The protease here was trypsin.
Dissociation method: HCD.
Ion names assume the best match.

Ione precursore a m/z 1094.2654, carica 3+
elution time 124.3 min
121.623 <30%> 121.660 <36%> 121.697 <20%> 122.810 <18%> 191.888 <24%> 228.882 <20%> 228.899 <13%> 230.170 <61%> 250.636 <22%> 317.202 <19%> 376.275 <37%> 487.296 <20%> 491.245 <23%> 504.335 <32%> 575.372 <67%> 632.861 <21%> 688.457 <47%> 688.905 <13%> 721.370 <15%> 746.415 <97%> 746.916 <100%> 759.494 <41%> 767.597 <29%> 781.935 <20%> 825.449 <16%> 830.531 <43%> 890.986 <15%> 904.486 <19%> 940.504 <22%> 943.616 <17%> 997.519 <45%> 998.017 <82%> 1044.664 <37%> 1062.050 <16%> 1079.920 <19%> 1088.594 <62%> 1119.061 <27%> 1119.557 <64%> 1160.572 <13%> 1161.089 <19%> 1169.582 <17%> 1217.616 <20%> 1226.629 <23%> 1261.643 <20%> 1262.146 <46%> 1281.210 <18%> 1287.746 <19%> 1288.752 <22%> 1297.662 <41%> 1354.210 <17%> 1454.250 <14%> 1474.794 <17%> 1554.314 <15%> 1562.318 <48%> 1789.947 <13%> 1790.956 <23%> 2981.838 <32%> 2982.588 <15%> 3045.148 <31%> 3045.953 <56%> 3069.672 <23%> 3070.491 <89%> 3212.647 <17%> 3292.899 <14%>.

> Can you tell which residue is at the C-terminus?
Lysine, symbol K.

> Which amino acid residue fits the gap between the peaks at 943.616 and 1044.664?
Gap: 101.048 | Match: threonine (T) | Residue mass: 101.048

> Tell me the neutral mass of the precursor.
From (m/z − 1.00728) × 3 we get 3279.774 Da.

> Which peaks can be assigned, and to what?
{"b(9)++ iso1": 746.916, "b(9)++": 746.415, "b(15)++ iso1": 998.017, "y(3)": 575.372, "b(17)++ iso1": 1119.557, "p-NH3+++": 1088.594, "tag ion": 230.170, "y(4)": 688.457, "b(20)++ iso1": 1262.146, "b(15)++": 997.519, "y(6)": 830.531, "y(5)": 759.494, "y(1)": 376.275, "y(8)": 1044.664, "y(2)": 504.335, "b(17)++": 1119.061, "y(16) iso1": 1790.956, "y(10) iso1": 1288.752, "b(19)-NH3++": 1217.616, "b(10)++": 781.935, "b(20)++": 1261.643, "b(13)++": 904.486, "y(10)": 1287.746, "b(1)": 317.202, "b(9)-NH3": 1474.794, "b(18)++": 1169.582, "y(7)": 943.616, "b(11)++": 825.449, "b(4)": 721.370, "b(8)++": 688.905, "b(18)-H2O++": 1160.572, "y(16)": 1789.947}

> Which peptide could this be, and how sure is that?
(tmt)-SFQEANK(tmt)LDASGTADQDTLAALAQK(tmt)
ID confidence: 0.99

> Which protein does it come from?
PDZ domain-containing protein (E6L36_07700, A0AB74IGF6), residues 416 to 440; it is shared, with other genes numbering 1.

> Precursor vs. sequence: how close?
A theoretical m/z of 1094.2591 puts the error at +5.7 ppm.